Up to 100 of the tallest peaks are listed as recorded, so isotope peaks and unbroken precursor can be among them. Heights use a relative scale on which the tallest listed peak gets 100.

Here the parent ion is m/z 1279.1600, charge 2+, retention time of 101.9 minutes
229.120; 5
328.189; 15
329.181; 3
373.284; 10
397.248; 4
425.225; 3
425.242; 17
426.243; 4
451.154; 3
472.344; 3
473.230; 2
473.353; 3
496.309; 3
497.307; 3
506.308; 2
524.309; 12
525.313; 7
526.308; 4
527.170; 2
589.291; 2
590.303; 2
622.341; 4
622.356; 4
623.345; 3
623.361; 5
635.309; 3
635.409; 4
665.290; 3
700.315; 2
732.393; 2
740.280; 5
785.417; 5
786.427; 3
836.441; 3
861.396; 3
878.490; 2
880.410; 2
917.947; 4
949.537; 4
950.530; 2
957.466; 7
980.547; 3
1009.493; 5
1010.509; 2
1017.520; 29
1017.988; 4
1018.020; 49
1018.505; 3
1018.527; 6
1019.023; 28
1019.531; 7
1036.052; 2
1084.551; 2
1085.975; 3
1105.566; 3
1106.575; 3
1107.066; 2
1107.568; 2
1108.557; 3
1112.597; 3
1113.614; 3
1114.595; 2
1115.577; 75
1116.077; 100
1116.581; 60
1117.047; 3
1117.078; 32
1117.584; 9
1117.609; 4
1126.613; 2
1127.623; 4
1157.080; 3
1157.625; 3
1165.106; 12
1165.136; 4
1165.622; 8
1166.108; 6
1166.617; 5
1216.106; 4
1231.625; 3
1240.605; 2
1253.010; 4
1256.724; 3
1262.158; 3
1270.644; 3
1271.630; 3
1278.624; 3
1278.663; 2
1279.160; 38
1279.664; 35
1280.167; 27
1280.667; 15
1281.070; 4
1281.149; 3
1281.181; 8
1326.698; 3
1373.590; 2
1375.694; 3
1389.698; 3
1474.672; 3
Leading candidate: DLVPVPTNLYGDFFTGDAYVILK (prob. 0.99)
Mods: none
Elemental formula: C122H181N25O35
Bonds covered: 12 of 22
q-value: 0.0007
Taxon: Homo sapiens
Order not shown by the fragments: D1-L2, P6-N8, G11-F13, F14-T15, G16-A18, I21-K23
Fragment annotation: 373.28 y3; 472.34 y4; 635.41 y5; 878.49 y8; 1126.61 y10; 1017.52 y18^2; 1115.58 y20^2; 1165.11 y21^2; 229.12 b2; 328.19 b3; 425.24 b4; 524.31 b5; 836.44 b8; 949.54 b9; 1112.60 b10; 506.31 b5-H2O; 397.25 a4; 1270.64 precursor-NH3^2; 1279.16 precursor^2; 329.18 internal-TNL; 622.36 internal-PVPTNL; 426.24 b4 M+1; 525.31 b5 M+1; 1018.02 y18^2 M+1; 1018.53 y18^2 M+2; 1116.08 y20^2 M+1; 1116.58 y20^2 M+2; 1117.08 y20^2 M+3; 1279.66 precursor^2 M+1; 1280.17 precursor^2 M+2; 1280.67 precursor^2 M+3

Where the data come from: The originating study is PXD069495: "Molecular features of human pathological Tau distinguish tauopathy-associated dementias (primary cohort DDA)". Organism of origin: Homo sapiens. Sample details: material: cerebral cortex; clinical group: Alzheimer disease; extract: sarkosyl-insoluble fraction. Protease: trypsin. Mass spectrometer: timsTOF Pro.